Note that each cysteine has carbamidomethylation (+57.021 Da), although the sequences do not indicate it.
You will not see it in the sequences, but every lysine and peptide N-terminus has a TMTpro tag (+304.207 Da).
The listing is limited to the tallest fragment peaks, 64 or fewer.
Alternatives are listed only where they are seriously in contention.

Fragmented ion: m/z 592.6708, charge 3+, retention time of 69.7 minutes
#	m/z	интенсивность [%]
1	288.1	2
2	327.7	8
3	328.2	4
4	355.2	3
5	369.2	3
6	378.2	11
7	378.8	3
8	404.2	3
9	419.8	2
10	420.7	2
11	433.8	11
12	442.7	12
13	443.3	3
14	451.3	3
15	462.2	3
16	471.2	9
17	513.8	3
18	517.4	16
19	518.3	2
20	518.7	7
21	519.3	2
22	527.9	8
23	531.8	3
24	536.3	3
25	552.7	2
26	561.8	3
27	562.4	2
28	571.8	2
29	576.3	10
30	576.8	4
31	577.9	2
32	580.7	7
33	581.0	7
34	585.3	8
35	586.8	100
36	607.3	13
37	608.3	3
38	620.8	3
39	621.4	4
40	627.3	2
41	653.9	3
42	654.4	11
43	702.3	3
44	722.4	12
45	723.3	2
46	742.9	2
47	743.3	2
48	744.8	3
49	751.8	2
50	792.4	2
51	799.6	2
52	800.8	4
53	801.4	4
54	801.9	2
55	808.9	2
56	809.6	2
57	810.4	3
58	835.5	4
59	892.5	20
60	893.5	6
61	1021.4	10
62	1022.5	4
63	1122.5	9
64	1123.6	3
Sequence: VLHTEGLDAYVVR
Confidence in the match: firm
Other possibilities: n/a
Calculated monoisotopic mass: 1774.9902 Da | Precursor error: +0.2 ppm | Matched intensity: 75% | Source protein: CTP synthase (pyrG, A0A291Q5H8) | Protein's organism: Streptomyces formicae | Observed mass: 1774.991 Da | Order not fixed by the main ion series: none
Labelled peaks: {"586.8": "prec-H2O^3", "892.5": "y8", "517.4": "b2", "607.3": "y5", "722.4": "y6", "442.7": "b5^2", "378.2": "b4^2", "433.8": "b5-H2O^2", "654.4": "b3", "1021.4": "y9", "576.3": "b8-H2O^2", "471.2": "b6^2", "1122.5": "y10", "327.7": "b3^2", "585.3": "b8^2", "527.9": "b7^2", "893.5": "y8 iso1", "801.4": "b12^2", "835.5": "y7", "1022.5": "y9 iso1", "355.2": "y3-H2O", "561.8": "y10^2", "404.2": "b1", "702.3": "b10^2", "1123.6": "y10 iso1", "620.8": "b9^2", "608.3": "y5 iso1", "536.3": "y4", "751.8": "b11^2", "723.3": "y6 iso1"}

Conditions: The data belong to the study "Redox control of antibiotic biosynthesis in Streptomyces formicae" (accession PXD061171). The sample originates from Streptomyces formicae. Sample conditions: material: whole-cell biomass; medium: SFM agar; time: 5 days growth. Proteins were cut into peptides with trypsin. Peptides were fragmented with CID and the spectra were recorded on Orbitrap Eclipse. Expect fragment mass errors of up to 0.5 m/z.